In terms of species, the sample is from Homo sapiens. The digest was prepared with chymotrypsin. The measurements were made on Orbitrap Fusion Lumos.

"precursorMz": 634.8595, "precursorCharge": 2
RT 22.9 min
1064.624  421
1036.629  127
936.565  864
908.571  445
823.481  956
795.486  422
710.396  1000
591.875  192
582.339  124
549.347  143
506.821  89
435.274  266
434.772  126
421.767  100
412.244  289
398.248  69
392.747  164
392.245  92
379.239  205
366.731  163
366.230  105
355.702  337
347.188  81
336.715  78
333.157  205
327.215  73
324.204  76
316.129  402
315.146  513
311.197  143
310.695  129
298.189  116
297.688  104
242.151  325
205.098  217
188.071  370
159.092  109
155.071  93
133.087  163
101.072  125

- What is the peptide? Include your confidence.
  AVRSPAQILQW
Probability correct: 99%

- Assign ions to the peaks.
  b7 = 710.40, b8 = 823.48, b9 = 936.57, y2-H2O = 315.15, a9 = 908.57, a8 = 795.49, b10 = 1064.62, y2-NH3 = 316.13, b7²⁺ = 355.70, int(QI) = 242.15, b8²⁺ = 412.24, y1 = 205.10, y2 = 333.16, a10 = 1036.63, Q immonium = 101.07, b6 = 582.34, W immonium = 159.09, b7-NH3²⁺ = 347.19, b3 = 327.22

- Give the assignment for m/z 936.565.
  Ion: b9. m/z: 936.565. Corresponds to the first 9 residues (AVRSPAQIL), charge 1+.

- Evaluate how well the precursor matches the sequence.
  Computed m/z 634.8591, giving +0.6 ppm error.

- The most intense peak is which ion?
  m/z: 710.396 | Ion: b7 | Description: the first 7 residues (AVRSPAQ), charge 1+

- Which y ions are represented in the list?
  y1 and y2.